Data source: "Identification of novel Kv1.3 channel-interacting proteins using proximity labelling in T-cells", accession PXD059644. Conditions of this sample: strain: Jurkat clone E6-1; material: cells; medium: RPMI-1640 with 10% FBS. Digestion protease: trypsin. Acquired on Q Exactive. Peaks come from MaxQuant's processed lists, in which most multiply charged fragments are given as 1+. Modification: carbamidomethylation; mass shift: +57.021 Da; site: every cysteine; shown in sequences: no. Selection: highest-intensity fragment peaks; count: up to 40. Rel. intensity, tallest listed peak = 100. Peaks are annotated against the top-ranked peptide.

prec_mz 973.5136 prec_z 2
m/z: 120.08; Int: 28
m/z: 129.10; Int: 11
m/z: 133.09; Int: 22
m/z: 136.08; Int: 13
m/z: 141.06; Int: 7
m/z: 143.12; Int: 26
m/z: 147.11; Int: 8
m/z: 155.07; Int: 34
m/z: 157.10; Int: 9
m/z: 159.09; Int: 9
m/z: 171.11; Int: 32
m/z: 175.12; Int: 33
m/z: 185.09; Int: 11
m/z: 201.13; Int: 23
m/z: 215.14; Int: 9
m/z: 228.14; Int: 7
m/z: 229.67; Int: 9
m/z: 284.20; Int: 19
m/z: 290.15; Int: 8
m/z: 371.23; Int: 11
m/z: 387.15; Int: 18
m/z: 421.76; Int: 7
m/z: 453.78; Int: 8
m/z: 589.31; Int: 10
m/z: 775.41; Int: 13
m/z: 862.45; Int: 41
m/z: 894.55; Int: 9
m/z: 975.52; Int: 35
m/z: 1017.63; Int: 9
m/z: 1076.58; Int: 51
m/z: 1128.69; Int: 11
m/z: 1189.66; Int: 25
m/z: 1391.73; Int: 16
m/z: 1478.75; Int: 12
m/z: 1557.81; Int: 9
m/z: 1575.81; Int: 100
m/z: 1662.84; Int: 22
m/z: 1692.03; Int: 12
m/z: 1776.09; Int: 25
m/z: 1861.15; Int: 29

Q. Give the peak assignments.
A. y14 at 1575.81; y9 at 1076.58; y7 at 862.45; y1 at 175.12; b2 at 171.11; a2 at 143.12; y10 at 1189.66; internal LS at 201.13; y15 at 1662.84; b3 at 284.20; internal PSSD at 387.15; y12 at 1391.73; y6 at 775.41; y13 at 1478.75; internal SP at 185.09; b4 at 371.23; y4 at 589.31; immonium W at 159.09; internal SP-CO at 157.10; internal LT at 215.14; y14-H2O at 1557.81; y2 at 290.15

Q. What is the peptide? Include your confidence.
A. {"GILSPSSDLTLSSVLWDR": 0.99}

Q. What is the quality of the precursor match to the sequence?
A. A theoretical m/z of 973.5151 puts the error at -1.5 ppm.

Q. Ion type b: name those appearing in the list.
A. b2, b3 and b4.

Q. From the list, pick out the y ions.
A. y1, y2, y4, y6, y7, y9, y10, y12, y13, y14 and y15.

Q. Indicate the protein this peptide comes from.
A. Nuclear pore complex protein Nup133 (NUP133, Q8WUM0), residues 264 to 281.